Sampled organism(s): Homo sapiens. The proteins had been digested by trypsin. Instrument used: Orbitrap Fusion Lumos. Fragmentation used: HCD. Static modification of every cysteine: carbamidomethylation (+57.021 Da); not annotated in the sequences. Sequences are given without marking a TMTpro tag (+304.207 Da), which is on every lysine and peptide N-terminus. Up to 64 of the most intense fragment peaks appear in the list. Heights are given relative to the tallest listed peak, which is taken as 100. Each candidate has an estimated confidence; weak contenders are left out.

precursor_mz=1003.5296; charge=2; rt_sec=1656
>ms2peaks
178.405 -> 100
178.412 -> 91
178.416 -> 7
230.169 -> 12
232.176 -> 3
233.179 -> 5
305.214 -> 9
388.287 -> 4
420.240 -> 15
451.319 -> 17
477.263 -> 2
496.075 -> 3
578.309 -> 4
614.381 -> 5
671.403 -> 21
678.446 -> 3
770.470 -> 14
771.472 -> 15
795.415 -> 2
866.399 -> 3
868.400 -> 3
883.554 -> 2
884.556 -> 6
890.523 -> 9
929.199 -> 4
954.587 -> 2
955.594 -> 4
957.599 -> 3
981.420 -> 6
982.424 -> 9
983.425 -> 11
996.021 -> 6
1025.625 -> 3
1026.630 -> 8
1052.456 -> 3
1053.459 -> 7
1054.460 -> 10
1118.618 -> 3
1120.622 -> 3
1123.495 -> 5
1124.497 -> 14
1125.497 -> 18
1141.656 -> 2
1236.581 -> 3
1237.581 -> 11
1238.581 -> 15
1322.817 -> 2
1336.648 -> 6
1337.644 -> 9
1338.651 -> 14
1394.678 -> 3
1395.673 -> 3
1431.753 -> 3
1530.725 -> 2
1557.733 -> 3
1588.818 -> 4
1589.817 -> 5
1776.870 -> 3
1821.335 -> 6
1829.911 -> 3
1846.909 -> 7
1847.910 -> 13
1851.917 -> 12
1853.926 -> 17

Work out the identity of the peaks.
y3 = 671.40, y1 = 451.32, b1 = 420.24, y4 = 770.47, tag ion = 305.21, b6 = 981.42, b8 = 1123.50, y2 = 614.38, b3 = 578.31, y7 = 1025.63, b7 = 1052.46, b9 = 1236.58, b5 = 866.40, y5 = 883.55, b2 = 477.26, y6 = 954.59

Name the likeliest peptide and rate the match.
DGTCQDAAIVGYK
P(correct): 0.99

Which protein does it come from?
Profilin-1 (PFN1, P07737), residues 14 to 26.

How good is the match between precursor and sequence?
The expected m/z is 1003.5291, making the error +0.5 ppm.

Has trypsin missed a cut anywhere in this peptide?
It has none.

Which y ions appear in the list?
y1, y2, y3, y4, y5, y6 and y7.